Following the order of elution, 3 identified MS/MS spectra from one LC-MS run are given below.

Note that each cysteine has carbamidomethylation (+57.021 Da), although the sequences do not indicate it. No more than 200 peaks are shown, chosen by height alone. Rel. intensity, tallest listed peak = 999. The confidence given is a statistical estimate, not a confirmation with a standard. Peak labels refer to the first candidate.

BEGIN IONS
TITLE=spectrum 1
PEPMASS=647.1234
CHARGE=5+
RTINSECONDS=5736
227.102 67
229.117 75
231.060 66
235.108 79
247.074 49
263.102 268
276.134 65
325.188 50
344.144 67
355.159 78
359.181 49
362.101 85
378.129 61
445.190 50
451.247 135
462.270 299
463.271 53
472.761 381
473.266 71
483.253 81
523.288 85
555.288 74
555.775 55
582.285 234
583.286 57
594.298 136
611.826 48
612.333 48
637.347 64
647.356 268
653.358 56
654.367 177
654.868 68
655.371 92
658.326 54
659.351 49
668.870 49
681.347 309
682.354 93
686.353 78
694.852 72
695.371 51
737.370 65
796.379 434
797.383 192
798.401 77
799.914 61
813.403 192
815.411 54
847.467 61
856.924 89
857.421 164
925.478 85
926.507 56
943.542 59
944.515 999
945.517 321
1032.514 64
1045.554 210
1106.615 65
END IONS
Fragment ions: 462.270 is y4, 847.467 is y7, 944.515 is y8, 472.761 is y8++, 1045.554 is y9, 523.288 is y9++, 637.347 is y11++, 694.852 is y12++, 451.247 is b3, 582.285 is b4, 681.347 is b5, 796.379 is b6, 555.288 is b9++, 611.826 is b10++, 856.924 is b14++, 926.507 is y8-H2O, 686.353 is y12-NH3++, 659.351 is b11-H2O++, 653.358 is a5, 227.102 is internal PE, 229.117 is internal DL, 231.060 is internal DD, 235.108 is internal FD-CO, 247.074 is internal DM, 263.102 is internal FD, 344.144 is internal DDL, 355.159 is internal PEQ, 362.101 is internal DDM, 378.129 is internal FDD, 445.190 is internal DDLT, 483.253 is internal PEQK, 463.271 is y4 iso1, 473.266 is y8++ iso1, 583.286 is b4 iso1, 612.333 is b10++ iso1, 682.354 is b5 iso1, 797.383 is b6 iso1, 857.421 is b14++ iso1, 945.517 is y8 iso1
Sequences that fit: {"RFFMVDKQGLLFDDMDDLTPEQKPFAK": "99%"}

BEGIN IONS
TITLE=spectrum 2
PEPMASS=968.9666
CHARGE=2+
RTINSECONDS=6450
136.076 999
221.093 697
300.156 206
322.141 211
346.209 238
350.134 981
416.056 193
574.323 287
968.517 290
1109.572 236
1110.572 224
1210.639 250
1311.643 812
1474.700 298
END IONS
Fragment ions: 346.209 is y4, 574.323 is y6, 1109.572 is y10, 1311.643 is y12, 1474.700 is y13, 221.093 is b2, 350.134 is b3, 322.141 is a3, 300.156 is internal GEI, 136.076 is imm. Y, 1110.572 is y10 iso1
Sequences that fit: {"YGEIYTTYQMILDGAAK": "90%"}

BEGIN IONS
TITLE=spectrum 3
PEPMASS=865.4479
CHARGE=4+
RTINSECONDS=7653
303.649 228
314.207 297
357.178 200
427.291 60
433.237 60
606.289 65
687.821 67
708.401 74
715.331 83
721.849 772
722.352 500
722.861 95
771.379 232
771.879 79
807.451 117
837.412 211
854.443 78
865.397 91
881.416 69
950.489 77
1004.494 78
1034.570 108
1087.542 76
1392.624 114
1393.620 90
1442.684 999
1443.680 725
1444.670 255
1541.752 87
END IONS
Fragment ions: 433.237 is y4, 837.412 is y7, 950.489 is y8, 1087.542 is y9, 1442.684 is y12, 721.849 is y12++, 1541.752 is y13, 771.379 is y13++, 357.178 is b3, 1392.624 is b13, 687.821 is b13-H2O++, 314.207 is internal LSI, 427.291 is internal LSIL, 606.289 is internal PEEHL, 722.352 is y12++ iso1, 771.879 is y13++ iso1, 1393.620 is b13 iso1, 1443.680 is y12 iso1
Sequences that fit: {"NLEGSDYREGLSAVLSILVPEEHLQFEGQTK": "90%"}

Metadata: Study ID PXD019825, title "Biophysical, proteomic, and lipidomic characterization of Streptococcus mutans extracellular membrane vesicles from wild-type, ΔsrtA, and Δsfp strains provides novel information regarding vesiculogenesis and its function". Organism(s): Streptococcus mutans serotype C. The sample: material: cytoplasmic membrane; medium: Terleckyj defined medium; genotype: srtA deletion. Protein digestion was performed with trypsin. Acquired on Q Exactive HF.